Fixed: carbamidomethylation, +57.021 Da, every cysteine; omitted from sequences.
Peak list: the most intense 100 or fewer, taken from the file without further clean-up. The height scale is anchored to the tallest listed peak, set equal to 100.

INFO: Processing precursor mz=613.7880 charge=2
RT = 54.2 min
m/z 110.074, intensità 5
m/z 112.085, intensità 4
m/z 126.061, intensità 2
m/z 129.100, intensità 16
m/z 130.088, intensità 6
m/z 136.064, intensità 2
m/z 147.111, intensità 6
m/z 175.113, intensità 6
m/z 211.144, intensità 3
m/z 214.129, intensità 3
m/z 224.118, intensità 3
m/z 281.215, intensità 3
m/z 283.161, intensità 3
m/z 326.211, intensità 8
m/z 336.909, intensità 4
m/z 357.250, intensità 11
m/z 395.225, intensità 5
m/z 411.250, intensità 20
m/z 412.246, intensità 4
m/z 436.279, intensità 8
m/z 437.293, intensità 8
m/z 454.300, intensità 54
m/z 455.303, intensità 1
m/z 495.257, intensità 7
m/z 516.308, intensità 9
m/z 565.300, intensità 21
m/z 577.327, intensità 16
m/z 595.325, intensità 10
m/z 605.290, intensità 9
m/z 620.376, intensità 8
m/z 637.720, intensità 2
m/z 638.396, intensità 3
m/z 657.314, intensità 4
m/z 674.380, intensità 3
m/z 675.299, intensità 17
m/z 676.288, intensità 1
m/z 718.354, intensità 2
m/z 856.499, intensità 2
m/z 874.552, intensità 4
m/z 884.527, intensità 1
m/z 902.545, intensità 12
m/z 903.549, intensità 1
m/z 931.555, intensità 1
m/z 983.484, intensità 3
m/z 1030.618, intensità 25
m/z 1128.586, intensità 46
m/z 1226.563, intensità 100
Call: KGRS[+79.9663]PS[+79.9663]PPLK
Assignment confidence: good, 90%
Modifications: phosphorylation on S4 and phosphorylation on S6; Explained intensity: 46%; Cleavages seen: 4 of 9; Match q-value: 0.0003; Residues the ladder does not order: K1-S4, P5-S6, P8-L9
Annotated peaks:
130.088	y1-NH3
147.111	y1
357.250	y3
411.250	b4-H3PO4
454.300	y4
455.303	y4 iso1
620.376	y6-H3PO4
675.299	b6-H3PO4
718.354	y6
1226.563	parent

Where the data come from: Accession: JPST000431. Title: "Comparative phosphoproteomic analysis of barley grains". Sample conditions: organism: Hordeum vulgare; material: seed embryo; extract: phosphopeptide enrichment (HAMMOC). Enzymatic digestion was performed using trypsin. Analysis was carried out on TripleTOF 5600.